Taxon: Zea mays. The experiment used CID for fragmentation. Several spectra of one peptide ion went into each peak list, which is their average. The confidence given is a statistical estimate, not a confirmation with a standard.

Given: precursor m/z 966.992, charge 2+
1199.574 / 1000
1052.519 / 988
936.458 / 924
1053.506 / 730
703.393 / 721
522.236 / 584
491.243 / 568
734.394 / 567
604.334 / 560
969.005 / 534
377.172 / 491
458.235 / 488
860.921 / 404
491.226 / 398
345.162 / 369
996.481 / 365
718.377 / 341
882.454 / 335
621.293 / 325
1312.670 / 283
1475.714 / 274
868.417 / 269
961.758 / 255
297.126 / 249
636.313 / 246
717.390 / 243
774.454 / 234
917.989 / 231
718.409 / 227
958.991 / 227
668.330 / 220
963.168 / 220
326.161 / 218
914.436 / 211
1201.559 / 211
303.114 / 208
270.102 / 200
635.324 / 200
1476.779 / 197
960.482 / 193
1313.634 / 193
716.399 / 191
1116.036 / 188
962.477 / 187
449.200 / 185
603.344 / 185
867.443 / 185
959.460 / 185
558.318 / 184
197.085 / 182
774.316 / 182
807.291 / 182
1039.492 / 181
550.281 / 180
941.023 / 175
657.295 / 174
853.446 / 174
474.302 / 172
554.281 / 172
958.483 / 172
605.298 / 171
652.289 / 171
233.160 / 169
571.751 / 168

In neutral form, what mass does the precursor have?
Neutral mass: 1931.969 Da; formula: (m/z − 1.00728) × 2.

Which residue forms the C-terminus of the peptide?
K, lysine.

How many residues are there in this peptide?
17 residues.

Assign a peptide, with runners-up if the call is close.
VNMLYLFGEYVLSADAK, probability 0.99

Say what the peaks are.
y5 = 491.243, y6 = 604.334, y7 = 703.393, y10 = 1052.519, y11 = 1199.574, y12 = 1312.670, y13 = 1475.714, b3 = 345.162, b4 = 458.235, b5 = 621.293, b6 = 734.394, b2-17 = 197.085, b6-18 = 716.399, b6-17 = 717.390, precursor-17^2 = 958.483, int(GEYV) = 449.200, int(NMLY) = 522.236, precursor-17^2 13C = 958.991, y10 13C = 1053.506

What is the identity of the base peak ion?
The ion y11 gives the peak at m/z 1199.574; it corresponds to the last 11 residues (FGEYVLSADAK), charge 1+.

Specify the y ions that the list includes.
y5, y6, y7, y10, y11, y12 and y13.